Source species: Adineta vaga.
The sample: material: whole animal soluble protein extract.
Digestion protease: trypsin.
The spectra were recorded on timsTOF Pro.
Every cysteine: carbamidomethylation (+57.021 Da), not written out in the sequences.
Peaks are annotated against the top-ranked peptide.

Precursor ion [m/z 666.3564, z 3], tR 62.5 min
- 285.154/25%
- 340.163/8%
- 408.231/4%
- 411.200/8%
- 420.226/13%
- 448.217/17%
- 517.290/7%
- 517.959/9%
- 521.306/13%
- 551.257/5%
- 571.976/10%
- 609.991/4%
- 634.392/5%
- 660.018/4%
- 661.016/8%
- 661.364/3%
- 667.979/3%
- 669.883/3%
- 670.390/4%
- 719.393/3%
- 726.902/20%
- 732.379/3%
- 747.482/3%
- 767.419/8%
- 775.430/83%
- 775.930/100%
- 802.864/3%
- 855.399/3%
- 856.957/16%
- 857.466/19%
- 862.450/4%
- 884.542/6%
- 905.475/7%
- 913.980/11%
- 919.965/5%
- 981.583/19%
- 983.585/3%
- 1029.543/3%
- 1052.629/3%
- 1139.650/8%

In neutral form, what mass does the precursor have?
Applying (m/z − 1.00728) × 3 yields 1996.047 Da.

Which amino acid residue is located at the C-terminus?
K, that is, lysine.

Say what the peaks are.
y4 = 408.231, y5 = 521.306, y6 = 634.392, y7 = 747.482, y8 = 884.542, y9 = 981.583, y10 = 1052.629, y11 = 1139.650, y13++ = 669.883, y14++ = 726.902, y15++ = 775.430, y16++ = 856.957, y17++ = 913.980, b3 = 285.154, b4 = 448.217, y13-NH3++ = 661.364, y17-NH3++ = 905.475, a4 = 420.226, int. PNQ = 340.163, int. PNQA = 411.200, y13++ 13C = 670.390, y15++ 13C = 775.930, y16++ 13C = 857.466

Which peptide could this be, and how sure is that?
{"GINYPNQASAPHLILGGFK": "very strong"}

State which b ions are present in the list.
b3 and b4.

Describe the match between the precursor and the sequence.
The deviation from the calculated m/z of 666.3583 is -2.8 ppm.

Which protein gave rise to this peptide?
60S acidic ribosomal protein P0 (XAT740_LOCUS59513, A0A816GJJ1, Adineta ricciae), residues 228 to 246; number of other genes with the same peptide: 2.

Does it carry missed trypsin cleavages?
None were missed.